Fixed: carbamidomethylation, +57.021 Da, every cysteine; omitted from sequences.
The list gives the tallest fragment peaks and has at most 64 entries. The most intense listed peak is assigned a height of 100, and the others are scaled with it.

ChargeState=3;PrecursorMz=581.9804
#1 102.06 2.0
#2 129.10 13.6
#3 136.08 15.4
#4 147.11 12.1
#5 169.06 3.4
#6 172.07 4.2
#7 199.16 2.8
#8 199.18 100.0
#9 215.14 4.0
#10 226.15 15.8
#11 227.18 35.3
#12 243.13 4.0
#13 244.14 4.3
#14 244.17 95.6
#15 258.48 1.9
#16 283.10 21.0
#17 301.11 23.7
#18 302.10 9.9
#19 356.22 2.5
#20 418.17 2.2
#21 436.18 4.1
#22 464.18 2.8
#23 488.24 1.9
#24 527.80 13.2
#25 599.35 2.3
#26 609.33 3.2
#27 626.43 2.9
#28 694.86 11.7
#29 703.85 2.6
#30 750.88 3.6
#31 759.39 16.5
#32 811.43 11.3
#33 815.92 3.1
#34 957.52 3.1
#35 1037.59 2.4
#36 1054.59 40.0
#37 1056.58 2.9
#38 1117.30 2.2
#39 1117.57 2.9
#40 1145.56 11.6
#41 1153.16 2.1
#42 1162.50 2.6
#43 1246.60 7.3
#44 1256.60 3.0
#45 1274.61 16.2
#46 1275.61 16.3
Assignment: LLEGNYPDTDRLIPK, confident
Formula: C78H126N20O25
Monoisotopic mass: 1742.9203 Da
Precursor mass error: -0.5 ppm
Matched intensity: 83%
Cleavages seen: 10 of 14
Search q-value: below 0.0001
Source protein: Beta sliding clamp (BSQ49_00005, A0A3S6QR74)
Measured neutral mass: 1742.919 Da
Peak identities:
199.18	a2
244.17	y2
1054.59	y9
227.18	b2
301.11	EGN internal
283.10	EGN-18 internal
759.39	y13^2
1274.61	b11
226.15	y2-18
136.08	imm. Y
129.10	y1-18
527.80	y9^2
147.11	y1
694.86	y12^2
172.07	GN internal
215.14	LE-28 internal
243.13	LE internal
750.88	b13^2
609.33	y10^2
815.92	y14^2
957.52	y8
1256.60	b11-18
626.43	y5
464.18	EGNY internal
356.22	b3
102.06	imm. E

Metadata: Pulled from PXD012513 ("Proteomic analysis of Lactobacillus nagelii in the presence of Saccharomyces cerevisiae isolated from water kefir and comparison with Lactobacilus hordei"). Sample conditions: organism: Liquorilactobacillus hordei; strain: TMW 1.1822; material: whole culture cells; treatment: none (single culture); time: 10 hour; medium: water kefir medium. Cleavage enzyme: trypsin. Fragment spectra were generated by HCD and measured on Q Exactive HF.